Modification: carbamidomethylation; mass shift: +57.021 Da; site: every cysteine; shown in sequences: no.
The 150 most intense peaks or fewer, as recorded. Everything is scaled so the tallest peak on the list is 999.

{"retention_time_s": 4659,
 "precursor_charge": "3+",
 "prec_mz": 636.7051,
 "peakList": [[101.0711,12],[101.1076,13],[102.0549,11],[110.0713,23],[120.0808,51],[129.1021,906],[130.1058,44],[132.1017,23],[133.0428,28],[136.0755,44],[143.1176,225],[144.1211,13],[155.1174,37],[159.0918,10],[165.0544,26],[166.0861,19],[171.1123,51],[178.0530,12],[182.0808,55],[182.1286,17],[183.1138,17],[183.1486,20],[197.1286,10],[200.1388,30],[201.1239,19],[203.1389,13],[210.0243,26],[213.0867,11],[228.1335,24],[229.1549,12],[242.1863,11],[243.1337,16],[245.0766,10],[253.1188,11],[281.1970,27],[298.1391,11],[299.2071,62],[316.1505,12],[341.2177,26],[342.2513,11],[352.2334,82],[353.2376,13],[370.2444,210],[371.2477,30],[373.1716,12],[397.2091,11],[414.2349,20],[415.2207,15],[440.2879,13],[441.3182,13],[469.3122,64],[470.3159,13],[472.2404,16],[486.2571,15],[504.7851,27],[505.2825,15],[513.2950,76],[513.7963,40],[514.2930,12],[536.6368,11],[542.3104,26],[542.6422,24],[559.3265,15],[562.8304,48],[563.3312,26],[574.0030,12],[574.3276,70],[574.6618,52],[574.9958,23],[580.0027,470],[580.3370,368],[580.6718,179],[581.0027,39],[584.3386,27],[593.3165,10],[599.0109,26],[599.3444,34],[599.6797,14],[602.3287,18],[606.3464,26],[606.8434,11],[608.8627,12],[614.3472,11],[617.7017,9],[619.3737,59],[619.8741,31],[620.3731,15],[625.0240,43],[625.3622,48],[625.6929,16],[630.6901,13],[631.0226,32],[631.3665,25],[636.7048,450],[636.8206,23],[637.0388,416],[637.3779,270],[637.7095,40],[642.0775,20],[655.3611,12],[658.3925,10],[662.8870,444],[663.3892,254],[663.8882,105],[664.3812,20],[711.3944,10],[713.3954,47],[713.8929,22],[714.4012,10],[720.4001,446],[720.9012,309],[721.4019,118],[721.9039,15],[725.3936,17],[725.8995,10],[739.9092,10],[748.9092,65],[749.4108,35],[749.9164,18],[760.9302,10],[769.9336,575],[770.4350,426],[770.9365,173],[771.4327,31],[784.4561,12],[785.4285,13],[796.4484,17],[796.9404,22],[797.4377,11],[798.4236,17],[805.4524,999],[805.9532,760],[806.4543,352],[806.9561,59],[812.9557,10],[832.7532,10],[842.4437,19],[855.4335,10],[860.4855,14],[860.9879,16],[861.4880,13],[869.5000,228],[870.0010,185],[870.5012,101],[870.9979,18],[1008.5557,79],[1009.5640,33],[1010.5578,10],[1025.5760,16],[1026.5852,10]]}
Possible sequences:
  GIKAVDSLVPIGRGQREL | 99%
Molecular formula: C83H146N26O25; Monoisotopic mass: 1907.0952 Da; Mass error: -0.9 ppm; Intensity explained: 80%; Cleavages seen: 11 of 17; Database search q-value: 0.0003; Protein: ATP synthase F(1) complex subunit alpha, mitochondrial (ATP5F1A, P25705); Protein positions: 192-209; Species: Homo sapiens; Termini: one end was not made by the enzyme
Fragment assignments:
805.4524	y15(2+)
805.9532	y15(2+) 13C
769.9336	y14(2+)
580.0027	y16(3+)
636.7048	p(3+)
720.4001	y13(2+)
662.8870	y12(2+)
770.4350	y14(2+) 13C
637.0388	p(3+) 13C
580.3370	y16(3+) 13C
806.4543	y15(2+) 13C2
720.9012	y13(2+) 13C
637.3779	p(3+) 13C2
663.3892	y12(2+) 13C
869.5000	y16(2+)
143.1176	a2
370.2444	b4
870.0010	y16(2+) 13C
580.6718	y16(3+) 13C2
770.9365	y14(2+) 13C2
721.4019	y13(2+) 13C2
663.8882	y12(2+) 13C2
870.5012	y16(2+) 13C2
352.2334	b4-18
1008.5557	y9-17
513.2950	y9(2+)
469.3122	b5
299.2071	b3
806.9561	y15(2+) 13C3
619.3737	y11(2+)
171.1123	b2
562.8304	y10(2+)
513.7963	y9(2+) 13C
637.7095	p(3+) 13C3
581.0027	y16(3+) 13C3
1009.5640	y9-17 13C
631.0226	p-17(3+)
619.8741	y11(2+) 13C
771.4327	y14(2+) 13C3
371.2477	b4 13C
200.1388	int KA
281.1970	b3-18
504.7851	y9-17(2+)
584.3386	b6
563.3312	y10(2+) 13C
132.1017	y1
796.9404	y15-17(2+)
414.2349	int KAVD
201.1239	int SL
870.9979	y16(2+) 13C3
602.3287	y5
183.1138	int SL-18
798.4236	y7-17
796.4484	y15-18(2+)
243.1337	y2-18
1025.5760	y9
505.2825	y9-17(2+) 13C
415.2207	int VDSL
620.3731	y11(2+) 13C2
721.9039	y13(2+) 13C3
441.3182	a5
144.1211	a2 13C
470.3159	b5 13C
101.1076	immonium K
353.2376	b4-18 13C
373.1716	int AVDS
316.1505	int DSL
514.2930	y9(2+) 13C2
784.4561	b8
101.0711	immonium Q
342.2513	a4
242.1863	int IK
797.4377	y15-17(2+) 13C
102.0549	immonium E
298.1391	int DSL-18
711.3944	y13-18(2+)
760.9302	y14-18(2+)
1026.5852	y9 13C
197.1286	int VP
617.7017	y17(3+)

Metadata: Species of origin: Homo sapiens. Experimental condition: material: prefrontal cortex, sarkosyl-insoluble filament extract; clinical group: FTLD-TDP type C; extract: sarkosyl-insoluble, chymotrypsin digest; fraction: 1. Proteolytic enzyme: chymotrypsin. Run on Q Exactive Plus, fragmented with HCD.